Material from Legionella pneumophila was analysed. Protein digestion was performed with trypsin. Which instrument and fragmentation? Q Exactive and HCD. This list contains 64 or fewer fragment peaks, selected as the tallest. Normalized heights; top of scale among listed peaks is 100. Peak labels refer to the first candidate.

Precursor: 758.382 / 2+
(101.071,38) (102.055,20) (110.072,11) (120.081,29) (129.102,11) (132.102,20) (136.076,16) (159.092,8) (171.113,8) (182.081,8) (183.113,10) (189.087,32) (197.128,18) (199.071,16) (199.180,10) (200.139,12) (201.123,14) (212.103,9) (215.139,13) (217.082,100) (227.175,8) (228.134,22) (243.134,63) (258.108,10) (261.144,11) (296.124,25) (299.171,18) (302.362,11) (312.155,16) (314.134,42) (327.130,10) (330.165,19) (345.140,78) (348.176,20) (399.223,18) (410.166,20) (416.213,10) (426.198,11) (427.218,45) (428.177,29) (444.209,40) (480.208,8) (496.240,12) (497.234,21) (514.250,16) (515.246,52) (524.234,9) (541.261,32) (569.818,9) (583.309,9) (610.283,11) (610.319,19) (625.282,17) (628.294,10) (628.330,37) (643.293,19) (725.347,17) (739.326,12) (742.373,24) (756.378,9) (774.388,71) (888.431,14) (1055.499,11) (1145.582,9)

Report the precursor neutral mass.
By the relation M = (m/z − 1.00728) × 2, M is 1514.749 Da.

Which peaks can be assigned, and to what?
101.071  Q immonium
102.055  E immonium
132.102  y1
171.113  int VA
183.113  int IS-H2O
189.087  a2
199.071  b2-H2O
200.139  int QV-CO
201.123  int IS
212.103  int NP
217.082  b2
228.134  int QV
243.134  y2-H2O
258.108  int EQ
261.144  y2
296.124  int PSE-H2O
299.171  int QVA
314.134  int PSE
327.130  b3-H2O
330.165  y3-H2O
345.140  b3
348.176  y3
416.213  a4
426.198  b4-H2O
427.218  int PSEI
428.177  int NPSE
444.209  b4
497.234  b5-H2O
514.250  int PSEIS
515.246  b5
610.319  b6-H2O
628.330  b6
643.293  int PSEISE
725.347  b7-NH3
742.373  b7
756.378  y7-H2O
774.388  y7
888.431  y8
1055.499  b10

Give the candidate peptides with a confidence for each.
SEQVALNPSEISEL, probability 99%

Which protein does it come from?
ATP synthase subunit alpha 2 (atpA2, Q5ZR99), residues 2 to 15.

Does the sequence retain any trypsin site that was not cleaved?
Count: 0.

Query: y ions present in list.
y1, y2, y3, y7 and y8.